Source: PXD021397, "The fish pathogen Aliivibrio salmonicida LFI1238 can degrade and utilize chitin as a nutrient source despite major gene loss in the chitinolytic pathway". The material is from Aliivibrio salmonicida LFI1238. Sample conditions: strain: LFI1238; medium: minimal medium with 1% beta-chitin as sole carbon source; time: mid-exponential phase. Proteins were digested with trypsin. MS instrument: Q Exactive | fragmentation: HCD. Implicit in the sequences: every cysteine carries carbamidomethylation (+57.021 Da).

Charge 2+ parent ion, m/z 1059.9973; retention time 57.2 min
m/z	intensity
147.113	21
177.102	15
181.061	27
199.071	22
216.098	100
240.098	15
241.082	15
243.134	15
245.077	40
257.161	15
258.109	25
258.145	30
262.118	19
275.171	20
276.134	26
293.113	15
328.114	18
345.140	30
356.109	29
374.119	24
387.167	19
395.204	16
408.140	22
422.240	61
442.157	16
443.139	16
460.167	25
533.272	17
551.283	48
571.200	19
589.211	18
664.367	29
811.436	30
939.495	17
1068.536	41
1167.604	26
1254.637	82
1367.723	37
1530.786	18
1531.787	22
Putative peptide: SQEDEYLSVEQFLEFQK
Assignment confidence: secure, 99%
Calculated monoisotopic mass: 2117.9793 Da | Precursor error: +0.3 ppm | Intensity explained: 90% | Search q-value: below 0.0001 | Protein match: Regulator of ribonuclease activity B (rraB, B6EMS8) | Residues: 2-18 | Species: Aliivibrio salmonicida
Peak labels:
- y1, 147.113
- b2-17, 199.071
- b2, 216.098
- int QE-18, 240.098
- int LE, 243.134
- int ED, 245.077
- y2-18, 257.161
- int QE, 258.109
- y2-17, 258.145
- y2, 275.171
- int QF, 276.134
- int EY, 293.113
- b3-17, 328.114
- b3, 345.140
- int EDE-18, 356.109
- int EDE, 374.119
- int DEY, 408.140
- y3, 422.240
- b4-18, 442.157
- b4-17, 443.139
- b4, 460.167
- y4-18, 533.272
- y4, 551.283
- b5-18, 571.200
- b5, 589.211
- y5, 664.367
- y6, 811.436
- y7, 939.495
- y8, 1068.536
- y9, 1167.604
- y10, 1254.637
- y11, 1367.723
- y12, 1530.786
- y12 iso1, 1531.787